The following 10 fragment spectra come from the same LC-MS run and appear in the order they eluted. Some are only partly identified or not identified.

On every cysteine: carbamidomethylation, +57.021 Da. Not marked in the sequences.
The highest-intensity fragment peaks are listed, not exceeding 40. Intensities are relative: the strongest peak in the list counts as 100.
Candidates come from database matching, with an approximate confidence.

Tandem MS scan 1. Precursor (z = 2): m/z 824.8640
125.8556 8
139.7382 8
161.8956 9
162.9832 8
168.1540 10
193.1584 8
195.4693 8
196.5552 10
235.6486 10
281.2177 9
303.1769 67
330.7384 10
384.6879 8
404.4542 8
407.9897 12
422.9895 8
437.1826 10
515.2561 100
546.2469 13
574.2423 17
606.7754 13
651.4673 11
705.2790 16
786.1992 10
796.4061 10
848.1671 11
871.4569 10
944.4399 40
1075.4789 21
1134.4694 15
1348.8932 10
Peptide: ICYHMGSVADPDQR 90%
Calculated mass: 1647.7134 Da
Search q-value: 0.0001
From protein: Peroxisomal sarcosine oxidase (PIPOX, A0A671X410)
Identified fragments: 303.1769 y2 +QR, 515.2561 y4 +PD, 944.4399 y9, 1075.4789 y10 +M, 606.7754 y11²⁺ +H, 437.1826 b3 +ICY, 574.2423 b4 +H, 705.2790 b5 +M, 1134.4694 b10, 546.2469 a4

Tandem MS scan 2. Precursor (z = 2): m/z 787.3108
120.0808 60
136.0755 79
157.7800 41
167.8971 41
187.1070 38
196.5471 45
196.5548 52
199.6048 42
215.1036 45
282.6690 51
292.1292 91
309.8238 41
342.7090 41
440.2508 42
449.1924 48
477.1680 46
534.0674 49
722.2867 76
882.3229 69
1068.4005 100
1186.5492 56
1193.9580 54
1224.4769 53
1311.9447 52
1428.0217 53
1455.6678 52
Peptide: DVYQWCGSECNR 90%
Calculated mass: 1572.6086 Da
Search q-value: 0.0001
From protein: Scinderin like b (scinlb, A0A671XT38)
Identified fragments: 449.1924 y3 +CNR, 722.2867 y6 +GSE, 882.3229 y7 +C, 1068.4005 y8 +W, 215.1036 b2 +DV, 187.1070 a2, 136.0755 immonium Y

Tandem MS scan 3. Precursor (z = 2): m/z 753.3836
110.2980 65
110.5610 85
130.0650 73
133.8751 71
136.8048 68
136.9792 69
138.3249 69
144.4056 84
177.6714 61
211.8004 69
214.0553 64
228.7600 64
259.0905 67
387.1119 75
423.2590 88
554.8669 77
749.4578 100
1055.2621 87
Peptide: EEQNQQAIAAYLK 90%
Calculated mass: 1504.7522 Da
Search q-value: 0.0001
From protein: Eukaryotic translation initiation factor 3 subunit A (EIF3A, A0A671XTV4)
Identified fragments: 423.2590 y3 +YLK, 749.4578 y7, 259.0905 b2 +EE

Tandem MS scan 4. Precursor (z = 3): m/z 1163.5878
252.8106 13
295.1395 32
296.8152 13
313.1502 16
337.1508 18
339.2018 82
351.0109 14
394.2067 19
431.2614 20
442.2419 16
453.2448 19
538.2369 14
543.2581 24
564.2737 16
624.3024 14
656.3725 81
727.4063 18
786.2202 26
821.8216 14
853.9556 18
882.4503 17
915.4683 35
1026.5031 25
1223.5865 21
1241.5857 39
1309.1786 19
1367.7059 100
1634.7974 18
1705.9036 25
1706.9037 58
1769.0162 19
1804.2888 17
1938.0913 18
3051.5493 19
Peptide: SQPLQNMGGSLQPQSVMPLQPVQQGMAPQGVGAK 60%; else another sequence or form 40%
Identified fragments: 431.2614 y5, 656.3725 y7 +PQ, 727.4063 y8 +A, 915.4683 y10 +GM, 1367.7059 y14, 1705.9036 y17 +PLQ, 313.1502 b3 +SQP, 1241.5857 b12, 1026.5031 y11-NH3, 295.1395 b3-H2O, 1223.5865 b12-H2O, 1634.7974 b16-H2O, 339.2018 int QPL, 453.2448 int PLQN, 543.2581 int PQSVM

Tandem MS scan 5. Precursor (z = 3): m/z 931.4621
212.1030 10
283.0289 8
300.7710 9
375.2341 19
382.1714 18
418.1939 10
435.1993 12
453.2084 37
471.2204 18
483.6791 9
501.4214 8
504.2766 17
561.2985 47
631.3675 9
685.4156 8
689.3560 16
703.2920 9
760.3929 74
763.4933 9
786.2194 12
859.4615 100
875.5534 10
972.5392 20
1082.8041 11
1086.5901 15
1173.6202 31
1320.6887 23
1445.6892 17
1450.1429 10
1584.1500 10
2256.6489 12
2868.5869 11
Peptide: AASTSAPAPASTSSGDLFSNIVAQGETVR 90%
Calculated mass: 2791.3624 Da
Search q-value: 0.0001
From protein: Bifunctional glutamate/proline--tRNA ligase (EPRS1, A0A671YUF6)
Identified fragments: 375.2341 y3 +TVR, 504.2766 y4 +E, 561.2985 y5 +G, 689.3560 y6 +Q, 760.3929 y7 +A, 859.4615 y8 +V, 972.5392 y9 +I, 1086.5901 y10 +N, 1173.6202 y11 +S, 1320.6887 y12 +F, 418.1939 b5, 212.1030 b3-H2O, 471.2204 b6-H2O

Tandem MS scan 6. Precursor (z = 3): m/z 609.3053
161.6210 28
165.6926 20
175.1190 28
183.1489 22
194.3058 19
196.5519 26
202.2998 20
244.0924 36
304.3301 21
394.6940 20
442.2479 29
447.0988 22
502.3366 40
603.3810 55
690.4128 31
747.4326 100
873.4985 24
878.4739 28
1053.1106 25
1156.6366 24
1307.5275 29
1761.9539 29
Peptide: GGEM(ox)IETLTMGSTTLIR 80%; else GGEMIETLTM(ox)GSTTLIR 5%
Positional isomers that this scan does not fully resolve.
From protein: Fatty acid-binding protein, liver-type (Q4QY75)
Identified fragments for the first candidate: 175.1190 y1 +R, 502.3366 y4 +TLI, 603.3810 y5 +T, 690.4128 y6 +S, 747.4326 y7 +G, 878.4739 y8 +M, 244.0924 b3 +GGE

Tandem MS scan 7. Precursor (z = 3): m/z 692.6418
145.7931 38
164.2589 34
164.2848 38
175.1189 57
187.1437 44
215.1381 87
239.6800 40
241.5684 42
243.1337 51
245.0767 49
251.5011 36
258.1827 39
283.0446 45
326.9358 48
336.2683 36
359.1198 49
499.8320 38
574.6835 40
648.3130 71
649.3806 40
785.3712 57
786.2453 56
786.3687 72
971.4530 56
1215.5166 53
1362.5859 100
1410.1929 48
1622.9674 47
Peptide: IEDENIFEDWHNMVER 90%
Calculated mass: 2074.9055 Da
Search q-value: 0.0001
From protein: Zgc:154075 (zgc:154075, A0A671TKZ0)
Identified fragments: 175.1189 y1 +R, 648.3130 y5, 785.3712 y6 +H, 971.4530 y7 +W, 1215.5166 y9 +ED, 1362.5859 y10 +F, 243.1337 b2 +IE, 215.1381 a2, 245.0767 int ED, 359.1198 int DEN

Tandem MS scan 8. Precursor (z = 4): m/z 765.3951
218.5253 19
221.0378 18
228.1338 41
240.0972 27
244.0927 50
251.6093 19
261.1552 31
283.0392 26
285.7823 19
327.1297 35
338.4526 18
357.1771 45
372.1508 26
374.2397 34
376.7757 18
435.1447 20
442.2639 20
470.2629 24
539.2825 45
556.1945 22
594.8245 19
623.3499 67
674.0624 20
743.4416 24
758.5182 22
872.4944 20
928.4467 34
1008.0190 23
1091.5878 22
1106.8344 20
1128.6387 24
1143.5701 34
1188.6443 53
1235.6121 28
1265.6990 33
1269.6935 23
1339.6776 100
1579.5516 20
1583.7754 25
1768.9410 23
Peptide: VPNDIFQNVEQLQHMHSGLQQQLLGGK 90%
Calculated mass: 3057.5454 Da
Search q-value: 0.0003
From protein: Desmoplakin (DSP, A0A671Y523)
Identified fragments: 261.1552 y3 +GGK, 374.2397 y4 +L, 743.4416 y7 +QQL, 1128.6387 y11, 1265.6990 y12 +H, 539.2825 b5, 928.4467 b8 +FQN, 1008.0190 y18-NH3²⁺, 228.1338 int LGG, 327.1297 int PND, 357.1771 int VEQ, 470.2629 int VEQL

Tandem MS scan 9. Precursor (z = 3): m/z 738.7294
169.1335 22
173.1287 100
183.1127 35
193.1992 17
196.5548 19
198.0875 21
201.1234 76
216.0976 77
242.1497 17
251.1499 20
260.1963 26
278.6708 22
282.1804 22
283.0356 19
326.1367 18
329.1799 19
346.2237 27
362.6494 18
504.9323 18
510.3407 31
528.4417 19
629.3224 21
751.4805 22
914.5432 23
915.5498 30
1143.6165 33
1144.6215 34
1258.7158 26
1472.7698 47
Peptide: VTVNTNITDLNDYLQHILK 90%
Calculated mass: 2213.1692 Da
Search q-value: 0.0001
From protein: Coatomer subunit beta (COPB1, A0A671UWT9)
Identified fragments: 260.1963 y2 +LK, 510.3407 y4 +HI, 751.4805 y6 +LQ, 914.5432 y7 +Y, 1143.6165 y9 +ND, 1472.7698 y12 +TDL, 201.1234 b2 +VT, 629.3224 b6, 183.1127 b2-H2O, 282.1804 b3-H2O, 173.1287 a2, 198.0875 int NT-H2O, 216.0976 int NT, 242.1497 int LQ, 251.1499 int HI, 329.1799 int TNI, 1144.6215 y9 isotope

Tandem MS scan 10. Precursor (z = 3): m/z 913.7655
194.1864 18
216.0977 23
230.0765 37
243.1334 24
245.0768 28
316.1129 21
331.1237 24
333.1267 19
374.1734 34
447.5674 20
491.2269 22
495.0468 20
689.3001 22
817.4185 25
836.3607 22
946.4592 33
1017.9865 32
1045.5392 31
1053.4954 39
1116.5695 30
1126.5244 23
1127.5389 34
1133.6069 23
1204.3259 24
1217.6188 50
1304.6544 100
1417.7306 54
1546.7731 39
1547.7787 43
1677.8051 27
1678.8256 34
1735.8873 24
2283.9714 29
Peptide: GVDNTFADELMELSTAVEHQEYIK 90%
Calculated mass: 2738.2745 Da
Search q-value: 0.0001
From protein: Complement component 1 Q subcomponent-binding protein, mitochondrial (C1QBP, A0A671TRC9)
Identified fragments: 817.4185 y6, 946.4592 y7 +E, 1045.5392 y8 +V, 1116.5695 y9 +A, 1217.6188 y10 +T, 1304.6544 y11 +S, 1417.7306 y12 +L, 1546.7731 y13 +E, 1677.8051 y14 +M, 1017.9865 y17²⁺ +DEL, 1053.4954 y18²⁺ +A, 216.0977 int NT, 230.0765 int DN, 243.1334 int EL, 245.0768 int DE, 316.1129 int ADE, 331.1237 int DNT, 374.1734 int ELM, 1547.7787 y13 isotope

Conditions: The biological material was derived from Sparus aurata. Recorded for this sample: material: liver; trial: net handling; time: 45 days. The digest was prepared with trypsin. The spectra were recorded on Q Exactive.